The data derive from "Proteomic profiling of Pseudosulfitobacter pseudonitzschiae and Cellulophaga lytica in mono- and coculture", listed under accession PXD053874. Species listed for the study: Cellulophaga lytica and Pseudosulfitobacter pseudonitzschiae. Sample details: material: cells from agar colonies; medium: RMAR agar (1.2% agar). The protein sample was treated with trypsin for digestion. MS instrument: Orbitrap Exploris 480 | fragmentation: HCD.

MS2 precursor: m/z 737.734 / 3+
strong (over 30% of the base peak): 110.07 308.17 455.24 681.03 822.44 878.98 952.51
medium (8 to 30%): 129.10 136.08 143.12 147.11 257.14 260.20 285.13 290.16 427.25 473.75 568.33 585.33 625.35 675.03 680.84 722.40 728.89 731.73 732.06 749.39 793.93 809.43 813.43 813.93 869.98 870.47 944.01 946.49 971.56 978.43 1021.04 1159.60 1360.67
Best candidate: AVHFLGLLSNGGVHSHTSHLK [0.99]
PTMs: none
Formula: C99H155N31O27
Matched intensity: 92%
Bond coverage: 13 of 20
From protein: 2,3-bisphosphoglycerate-independent phosphoglycerate mutase (gpmI, F0RAR1)
Protein positions: 109-129
Species: Cellulophaga lytica
Measured neutral mass: 2210.180 Da
Fragment annotation:
110.07,immonium H
129.10,y1-H2O
143.12,a2
147.11,y1
257.14,HF-CO internal
260.20,y2
285.13,HF internal
290.16,b3-H2O
308.17,b3
427.25,a4
455.24,b4
473.75,y8 2+
568.33,b5
585.33,y5
625.35,b6
680.84,y13 2+
681.03,y19 3+
722.40,y6
731.73,precursor-H2O 3+
732.06,precursor-NH3 3+
793.93,y15 2+
809.43,y7
813.43,y16-H2O 2+
813.93,b16 2+
822.44,y16 2+
869.98,y17-H2O 2+
870.47,y17-NH3 2+
878.98,y17 2+
946.49,y8
952.51,y18 2+
1021.04,y19 2+
1159.60,y11
1360.67,y13